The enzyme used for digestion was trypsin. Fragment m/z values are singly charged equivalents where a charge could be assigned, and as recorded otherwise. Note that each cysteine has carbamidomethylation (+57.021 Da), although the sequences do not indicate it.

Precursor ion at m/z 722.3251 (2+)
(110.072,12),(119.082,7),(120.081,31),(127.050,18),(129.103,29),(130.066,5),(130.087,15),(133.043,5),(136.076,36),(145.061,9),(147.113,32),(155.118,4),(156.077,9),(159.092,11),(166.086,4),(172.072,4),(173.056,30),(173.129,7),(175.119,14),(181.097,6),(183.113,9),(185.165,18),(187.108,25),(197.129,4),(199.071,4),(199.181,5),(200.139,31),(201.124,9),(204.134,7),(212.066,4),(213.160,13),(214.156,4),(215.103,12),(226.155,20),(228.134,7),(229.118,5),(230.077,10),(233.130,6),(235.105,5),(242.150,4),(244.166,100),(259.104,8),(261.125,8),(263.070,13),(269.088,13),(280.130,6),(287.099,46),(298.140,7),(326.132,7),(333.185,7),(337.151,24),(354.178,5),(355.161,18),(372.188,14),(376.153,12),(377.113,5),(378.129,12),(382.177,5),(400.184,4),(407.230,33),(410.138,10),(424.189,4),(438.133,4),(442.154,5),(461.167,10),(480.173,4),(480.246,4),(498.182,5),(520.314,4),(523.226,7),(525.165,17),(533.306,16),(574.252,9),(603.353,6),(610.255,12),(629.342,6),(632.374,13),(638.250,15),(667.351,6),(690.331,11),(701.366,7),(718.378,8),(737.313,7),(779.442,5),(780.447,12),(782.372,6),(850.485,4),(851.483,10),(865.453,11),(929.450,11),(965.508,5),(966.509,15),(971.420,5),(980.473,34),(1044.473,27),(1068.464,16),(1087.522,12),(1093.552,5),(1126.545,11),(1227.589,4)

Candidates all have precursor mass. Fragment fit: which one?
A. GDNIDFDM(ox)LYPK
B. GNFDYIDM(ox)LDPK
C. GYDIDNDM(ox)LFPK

The peptide is GDNIDFDM(ox)LYPK (A).

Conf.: secure
Assigned peaks: y2 (244.166), b3 (287.099), immonium Y (136.076), y8-CH4SO (980.473), y3 (407.230), y1 (147.113), immonium F (120.081), b2 (173.056), y1-H2O (129.103), y8 (1044.473), y2-H2O (226.155), int(DFDM(ox)) (525.165), y1-NH3 (130.087), a4 (372.188), b3-H2O (269.088), int(DFD) (378.129), int(DM(ox)L) (376.153), y7 (929.450), parent-CH4SO(2+) (690.331), y7-CH4SO (865.453), int(FDM(ox)) (410.138), a2 (145.061), y6-CH4SO (718.378), a3 (259.104), int(FDM(ox)L) (523.226), y5 (667.351), y5-CH4SO (603.353), y6 (782.372), b5-NH3 (498.182), b4-H2O (382.177), y9-CH4SO (1093.552), b4 (400.184), int(M(ox)LY) (424.189), y4 (520.314)